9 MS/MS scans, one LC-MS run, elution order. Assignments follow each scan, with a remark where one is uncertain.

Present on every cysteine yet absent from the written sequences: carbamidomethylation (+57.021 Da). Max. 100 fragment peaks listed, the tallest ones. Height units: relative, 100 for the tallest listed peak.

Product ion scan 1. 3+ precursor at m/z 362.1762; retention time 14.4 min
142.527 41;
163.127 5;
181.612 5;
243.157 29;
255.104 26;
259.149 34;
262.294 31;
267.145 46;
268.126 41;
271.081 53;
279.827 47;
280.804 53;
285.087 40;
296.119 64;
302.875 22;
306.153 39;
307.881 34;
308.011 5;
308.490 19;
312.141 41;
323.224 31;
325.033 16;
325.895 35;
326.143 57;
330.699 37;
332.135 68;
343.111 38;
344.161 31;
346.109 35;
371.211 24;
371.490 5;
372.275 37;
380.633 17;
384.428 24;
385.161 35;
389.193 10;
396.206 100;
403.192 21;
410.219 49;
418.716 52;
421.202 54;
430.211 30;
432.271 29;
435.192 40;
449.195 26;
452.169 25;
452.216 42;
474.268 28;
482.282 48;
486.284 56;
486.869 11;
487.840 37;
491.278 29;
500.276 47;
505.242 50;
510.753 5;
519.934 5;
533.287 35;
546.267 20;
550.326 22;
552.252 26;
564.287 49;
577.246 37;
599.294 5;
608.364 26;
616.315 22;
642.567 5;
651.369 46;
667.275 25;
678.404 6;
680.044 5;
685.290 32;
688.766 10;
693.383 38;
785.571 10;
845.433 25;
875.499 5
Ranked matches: unknown

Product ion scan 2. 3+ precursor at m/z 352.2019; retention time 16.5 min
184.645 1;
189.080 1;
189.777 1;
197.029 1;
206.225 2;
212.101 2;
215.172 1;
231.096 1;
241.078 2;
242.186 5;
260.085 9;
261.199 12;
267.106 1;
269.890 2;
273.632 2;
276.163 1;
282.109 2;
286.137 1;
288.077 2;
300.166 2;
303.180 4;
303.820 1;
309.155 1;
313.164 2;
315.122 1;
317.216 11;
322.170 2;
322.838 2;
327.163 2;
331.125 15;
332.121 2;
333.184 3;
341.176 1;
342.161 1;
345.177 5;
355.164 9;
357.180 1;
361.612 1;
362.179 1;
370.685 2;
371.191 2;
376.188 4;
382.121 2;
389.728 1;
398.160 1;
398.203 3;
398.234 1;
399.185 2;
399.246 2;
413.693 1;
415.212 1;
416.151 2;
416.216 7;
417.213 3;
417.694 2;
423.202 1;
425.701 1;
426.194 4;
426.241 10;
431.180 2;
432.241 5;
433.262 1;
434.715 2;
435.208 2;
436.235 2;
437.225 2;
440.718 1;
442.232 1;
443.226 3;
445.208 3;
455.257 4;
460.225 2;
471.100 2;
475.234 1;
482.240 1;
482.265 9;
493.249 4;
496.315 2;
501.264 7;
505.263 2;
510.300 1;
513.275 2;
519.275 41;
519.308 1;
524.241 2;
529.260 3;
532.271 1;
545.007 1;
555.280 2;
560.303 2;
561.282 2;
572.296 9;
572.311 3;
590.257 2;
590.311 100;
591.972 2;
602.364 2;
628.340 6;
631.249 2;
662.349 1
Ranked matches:
#1 YLIEFELK (0.50)
Fragment assignments:
m/z 333.184: y5++
m/z 389.728: y6++
m/z 519.275: b4
m/z 242.186: y2-H2O
m/z 501.264: b4-H2O

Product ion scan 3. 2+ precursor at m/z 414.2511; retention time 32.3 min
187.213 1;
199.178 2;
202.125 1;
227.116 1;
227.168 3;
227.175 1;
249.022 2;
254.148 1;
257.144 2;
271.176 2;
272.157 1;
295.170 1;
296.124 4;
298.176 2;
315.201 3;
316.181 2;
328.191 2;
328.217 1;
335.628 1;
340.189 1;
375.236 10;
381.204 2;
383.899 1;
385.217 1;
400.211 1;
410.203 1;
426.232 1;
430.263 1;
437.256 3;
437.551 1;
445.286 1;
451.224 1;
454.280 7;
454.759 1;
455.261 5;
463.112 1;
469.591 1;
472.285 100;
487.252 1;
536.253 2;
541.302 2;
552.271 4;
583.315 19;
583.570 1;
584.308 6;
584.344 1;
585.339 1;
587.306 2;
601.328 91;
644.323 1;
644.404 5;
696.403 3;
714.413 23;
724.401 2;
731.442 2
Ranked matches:
#1 LLERSPL (0.90)
Formula: C37H66N10O11; Bonds covered: 5 of 6; Protein match: Isoform 2 of Heterogeneous nuclear ribonucleoprotein L-like (HNRNPLL, Q8WVV9-2); Residues whose order the peaks leave open: S5-P6
Fragment assignments:
m/z 316.181: y3
m/z 472.285: y4
m/z 601.328: y5
m/z 714.413: y6
m/z 227.175: b2
m/z 696.403: b6
m/z 298.176: y3-H2O
m/z 454.280: y4-H2O
m/z 455.261: y4-NH3
m/z 583.315: y5-H2O
m/z 584.308: y5-NH3
m/z 340.189: b6-NH3++
m/z 199.178: a2

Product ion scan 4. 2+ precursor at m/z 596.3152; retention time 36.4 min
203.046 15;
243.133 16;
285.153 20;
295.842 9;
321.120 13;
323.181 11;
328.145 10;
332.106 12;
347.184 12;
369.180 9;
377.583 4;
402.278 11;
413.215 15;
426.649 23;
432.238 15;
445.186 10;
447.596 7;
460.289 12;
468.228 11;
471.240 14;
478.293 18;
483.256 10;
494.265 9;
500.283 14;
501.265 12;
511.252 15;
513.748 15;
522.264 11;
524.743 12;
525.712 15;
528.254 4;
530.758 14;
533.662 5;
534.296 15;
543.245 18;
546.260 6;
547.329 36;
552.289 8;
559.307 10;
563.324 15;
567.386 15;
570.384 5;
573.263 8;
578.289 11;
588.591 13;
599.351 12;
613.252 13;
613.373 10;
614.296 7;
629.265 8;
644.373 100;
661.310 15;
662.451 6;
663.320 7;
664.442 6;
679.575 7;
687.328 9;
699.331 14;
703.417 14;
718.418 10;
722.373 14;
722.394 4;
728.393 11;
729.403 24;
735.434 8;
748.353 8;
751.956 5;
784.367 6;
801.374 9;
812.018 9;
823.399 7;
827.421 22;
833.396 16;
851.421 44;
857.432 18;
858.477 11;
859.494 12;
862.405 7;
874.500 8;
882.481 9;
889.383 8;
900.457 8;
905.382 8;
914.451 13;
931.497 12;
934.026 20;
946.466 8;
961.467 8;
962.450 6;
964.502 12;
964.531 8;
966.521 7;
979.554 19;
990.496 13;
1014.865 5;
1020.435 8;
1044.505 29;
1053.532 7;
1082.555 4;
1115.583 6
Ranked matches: no reliable match

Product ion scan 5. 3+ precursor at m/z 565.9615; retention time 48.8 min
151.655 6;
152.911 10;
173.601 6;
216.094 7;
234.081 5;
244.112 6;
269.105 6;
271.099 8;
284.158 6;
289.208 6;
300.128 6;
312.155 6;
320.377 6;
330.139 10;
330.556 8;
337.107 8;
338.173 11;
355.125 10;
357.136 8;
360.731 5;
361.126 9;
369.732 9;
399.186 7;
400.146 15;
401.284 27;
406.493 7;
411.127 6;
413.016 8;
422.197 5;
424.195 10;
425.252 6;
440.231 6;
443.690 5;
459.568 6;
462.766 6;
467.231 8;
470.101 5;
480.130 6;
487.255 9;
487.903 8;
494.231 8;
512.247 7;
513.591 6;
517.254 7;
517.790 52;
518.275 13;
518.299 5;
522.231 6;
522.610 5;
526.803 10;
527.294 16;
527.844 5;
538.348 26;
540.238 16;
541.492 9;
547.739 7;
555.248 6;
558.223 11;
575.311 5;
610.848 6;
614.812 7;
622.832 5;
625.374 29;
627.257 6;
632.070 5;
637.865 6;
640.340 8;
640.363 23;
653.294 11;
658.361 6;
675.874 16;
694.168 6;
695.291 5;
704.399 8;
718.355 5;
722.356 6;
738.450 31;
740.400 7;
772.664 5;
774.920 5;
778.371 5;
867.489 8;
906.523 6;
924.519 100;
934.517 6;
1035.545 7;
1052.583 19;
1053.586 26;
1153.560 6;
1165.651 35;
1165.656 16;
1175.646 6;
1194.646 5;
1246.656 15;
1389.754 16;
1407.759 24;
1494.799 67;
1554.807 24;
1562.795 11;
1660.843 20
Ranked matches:
#1 NSSGANLQGELSHIIR (0.99)
Formula: C70H118N24O25; Bonds covered: 12 of 15; Protein match: Zinc finger ZZ-type and EF-hand domain-containing protein 1 (ZZEF1, O43149); Residues whose order the peaks leave open: N1-S2, I14-R16
Fragment assignments:
m/z 401.284: y3
m/z 538.348: y4
m/z 625.374: y5
m/z 738.450: y6
m/z 369.732: y6++
m/z 867.489: y7
m/z 924.519: y8
m/z 462.766: y8++
m/z 1052.583: y9
m/z 526.803: y9++
m/z 1165.656: y10
m/z 640.363: y11++
m/z 675.874: y12++
m/z 1407.759: y13
m/z 704.399: y13++
m/z 1494.799: y14
m/z 360.731: y6-H2O++
m/z 425.252: y7-H2O++
m/z 906.523: y8-H2O
m/z 1035.545: y9-NH3
m/z 517.790: y9-H2O++
m/z 518.275: y9-NH3++
m/z 1389.754: y13-H2O
m/z 271.099: b3-H2O
m/z 400.146: b5-NH3
m/z 216.094: internal SGA
m/z 330.139: internal SGAN

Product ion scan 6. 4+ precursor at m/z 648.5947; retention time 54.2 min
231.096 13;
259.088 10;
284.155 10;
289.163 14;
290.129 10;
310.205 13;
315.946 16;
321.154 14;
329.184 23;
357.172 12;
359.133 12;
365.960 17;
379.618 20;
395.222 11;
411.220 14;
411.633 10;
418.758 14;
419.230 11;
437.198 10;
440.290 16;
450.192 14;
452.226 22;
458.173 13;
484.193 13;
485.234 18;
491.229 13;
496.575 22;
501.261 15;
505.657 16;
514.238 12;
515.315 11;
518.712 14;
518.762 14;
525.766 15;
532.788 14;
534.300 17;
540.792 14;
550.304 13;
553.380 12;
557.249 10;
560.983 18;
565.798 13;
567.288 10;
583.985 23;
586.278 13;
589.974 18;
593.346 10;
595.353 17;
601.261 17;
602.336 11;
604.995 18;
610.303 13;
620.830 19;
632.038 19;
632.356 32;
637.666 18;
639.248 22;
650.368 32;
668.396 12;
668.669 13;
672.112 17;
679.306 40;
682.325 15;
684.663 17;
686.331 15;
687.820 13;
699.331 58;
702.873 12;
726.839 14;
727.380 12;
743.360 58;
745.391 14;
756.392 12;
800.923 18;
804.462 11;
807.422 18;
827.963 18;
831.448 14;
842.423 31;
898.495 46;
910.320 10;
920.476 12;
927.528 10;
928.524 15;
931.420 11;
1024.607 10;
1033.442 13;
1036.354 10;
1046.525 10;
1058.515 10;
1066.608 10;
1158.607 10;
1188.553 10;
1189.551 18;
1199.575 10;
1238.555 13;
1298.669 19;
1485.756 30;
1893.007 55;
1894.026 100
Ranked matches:
#1 AADVENVPPVISTPHHYLISIYR (0.40)
Fragment assignments:
m/z 927.528: y7
m/z 532.788: y8++
m/z 1298.669: y10
m/z 898.495: y15++
m/z 1893.007: y16
m/z 357.172: b4
m/z 699.331: b7
m/z 321.154: y2-NH3
m/z 1158.607: y20-H2O++
m/z 1894.026: y16 13C

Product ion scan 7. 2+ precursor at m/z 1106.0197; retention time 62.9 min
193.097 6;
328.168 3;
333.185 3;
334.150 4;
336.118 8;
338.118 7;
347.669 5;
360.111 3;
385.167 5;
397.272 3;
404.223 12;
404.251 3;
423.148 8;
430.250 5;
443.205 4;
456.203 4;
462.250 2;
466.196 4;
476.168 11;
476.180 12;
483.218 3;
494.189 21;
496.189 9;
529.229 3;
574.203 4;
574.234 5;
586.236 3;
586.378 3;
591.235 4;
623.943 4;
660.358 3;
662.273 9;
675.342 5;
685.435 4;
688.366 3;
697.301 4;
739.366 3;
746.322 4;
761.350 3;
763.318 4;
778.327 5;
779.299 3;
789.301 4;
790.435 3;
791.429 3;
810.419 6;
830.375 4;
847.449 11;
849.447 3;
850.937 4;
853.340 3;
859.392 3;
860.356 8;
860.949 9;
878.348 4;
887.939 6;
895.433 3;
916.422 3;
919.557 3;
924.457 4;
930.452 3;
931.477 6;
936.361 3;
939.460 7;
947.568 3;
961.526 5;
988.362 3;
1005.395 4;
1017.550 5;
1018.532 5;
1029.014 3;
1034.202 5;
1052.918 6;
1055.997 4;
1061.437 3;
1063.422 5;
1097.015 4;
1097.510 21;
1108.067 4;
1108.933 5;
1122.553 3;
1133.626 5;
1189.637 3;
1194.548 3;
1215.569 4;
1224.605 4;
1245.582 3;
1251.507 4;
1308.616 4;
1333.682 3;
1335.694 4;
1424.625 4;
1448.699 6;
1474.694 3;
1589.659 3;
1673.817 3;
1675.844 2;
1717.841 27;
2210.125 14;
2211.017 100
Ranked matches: not identified

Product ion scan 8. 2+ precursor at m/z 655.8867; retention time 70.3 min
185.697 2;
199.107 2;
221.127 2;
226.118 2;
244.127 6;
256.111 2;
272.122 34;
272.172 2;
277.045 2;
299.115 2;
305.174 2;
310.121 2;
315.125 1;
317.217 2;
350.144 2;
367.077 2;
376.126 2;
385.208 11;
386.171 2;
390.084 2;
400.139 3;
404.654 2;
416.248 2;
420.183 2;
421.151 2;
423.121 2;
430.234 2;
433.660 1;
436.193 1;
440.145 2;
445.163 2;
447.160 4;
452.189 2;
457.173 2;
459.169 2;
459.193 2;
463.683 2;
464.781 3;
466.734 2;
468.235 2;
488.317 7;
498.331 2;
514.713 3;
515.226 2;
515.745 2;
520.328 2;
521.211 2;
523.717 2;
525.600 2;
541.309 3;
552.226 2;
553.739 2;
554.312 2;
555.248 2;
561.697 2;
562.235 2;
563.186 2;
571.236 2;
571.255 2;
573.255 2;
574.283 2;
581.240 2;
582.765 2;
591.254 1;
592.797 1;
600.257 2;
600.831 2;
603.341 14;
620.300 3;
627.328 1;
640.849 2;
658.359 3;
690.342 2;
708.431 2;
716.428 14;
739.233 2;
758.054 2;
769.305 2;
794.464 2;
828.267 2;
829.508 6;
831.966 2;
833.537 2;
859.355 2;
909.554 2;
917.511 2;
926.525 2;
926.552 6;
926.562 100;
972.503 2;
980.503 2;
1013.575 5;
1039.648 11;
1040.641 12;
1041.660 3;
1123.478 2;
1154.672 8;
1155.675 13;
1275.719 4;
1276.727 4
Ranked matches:
#1 RPMLPLEAQKK (0.15)
#2 RPMPLLEAQKK (0.15)
The order of two neighbouring residues is in doubt.
Fragment assignments under the best match:
m/z 603.341: y5
m/z 716.428: y6
m/z 926.562: y8
m/z 1154.672: y10
m/z 385.208: b3
m/z 708.431: b6
m/z 909.554: y8-NH3

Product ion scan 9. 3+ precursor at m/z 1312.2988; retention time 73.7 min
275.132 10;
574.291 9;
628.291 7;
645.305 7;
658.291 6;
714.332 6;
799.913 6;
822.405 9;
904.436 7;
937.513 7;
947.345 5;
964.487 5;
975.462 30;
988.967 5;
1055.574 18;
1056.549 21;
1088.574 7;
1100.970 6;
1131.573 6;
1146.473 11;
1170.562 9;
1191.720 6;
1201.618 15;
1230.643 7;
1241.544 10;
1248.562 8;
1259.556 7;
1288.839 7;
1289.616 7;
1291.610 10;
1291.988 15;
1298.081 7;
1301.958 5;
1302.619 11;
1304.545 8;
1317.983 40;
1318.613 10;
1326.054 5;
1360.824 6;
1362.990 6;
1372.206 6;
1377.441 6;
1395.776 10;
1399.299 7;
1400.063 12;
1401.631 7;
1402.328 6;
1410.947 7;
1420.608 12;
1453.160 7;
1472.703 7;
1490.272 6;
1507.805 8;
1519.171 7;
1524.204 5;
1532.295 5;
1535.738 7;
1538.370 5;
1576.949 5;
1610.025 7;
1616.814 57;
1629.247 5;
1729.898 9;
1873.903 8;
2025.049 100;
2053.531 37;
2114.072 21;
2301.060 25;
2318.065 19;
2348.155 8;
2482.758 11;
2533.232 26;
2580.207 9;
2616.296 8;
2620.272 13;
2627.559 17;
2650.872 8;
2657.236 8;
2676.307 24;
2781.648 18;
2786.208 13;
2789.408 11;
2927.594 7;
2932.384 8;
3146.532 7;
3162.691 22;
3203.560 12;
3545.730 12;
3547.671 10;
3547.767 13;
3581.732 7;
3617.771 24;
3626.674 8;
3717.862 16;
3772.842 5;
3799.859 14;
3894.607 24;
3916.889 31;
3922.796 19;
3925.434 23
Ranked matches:
#1 DIEVTSSPDDSIGCLSFSPPTLPGNFLIAGSWANDVR (0.90)
Formula: C173H264N44O59S; Bonds covered: 13 of 36; Protein match: mRNA export factor RAE1 (RAE1, P78406); Residues whose order the peaks leave open: D1-S6, P8-S11, G13-F17, P20-T21, P23-F26, G30-W32, A33-R37
Fragment assignments:
m/z 574.291: y5
m/z 904.436: y8
m/z 975.462: y9
m/z 1201.618: y11
m/z 1616.814: y15
m/z 1729.898: y16
m/z 964.487: y18++
m/z 2025.049: y19
m/z 1056.549: y20++
m/z 2676.307: y25
m/z 2789.408: y26
m/z 3203.560: y30
m/z 645.305: b6
m/z 1146.473: b11
m/z 1259.556: b12
m/z 799.913: y15-H2O++
m/z 714.332: b7-H2O
m/z 1241.544: b12-H2O
m/z 2301.060: b22-H2O

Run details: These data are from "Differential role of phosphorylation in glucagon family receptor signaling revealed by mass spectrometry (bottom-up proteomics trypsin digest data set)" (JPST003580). Species of origin: Homo sapiens. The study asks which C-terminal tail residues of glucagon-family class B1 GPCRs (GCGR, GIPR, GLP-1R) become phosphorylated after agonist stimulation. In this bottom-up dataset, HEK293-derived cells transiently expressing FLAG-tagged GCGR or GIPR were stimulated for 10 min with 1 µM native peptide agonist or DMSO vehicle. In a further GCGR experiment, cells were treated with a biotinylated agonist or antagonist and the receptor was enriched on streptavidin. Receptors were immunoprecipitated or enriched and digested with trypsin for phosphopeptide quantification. Conditions of this sample: strain: FreeStyle 293-F; material: cells; treatment: glucagon (1-29); dose: 1 µM; time: 10 min. Digestion: trypsin.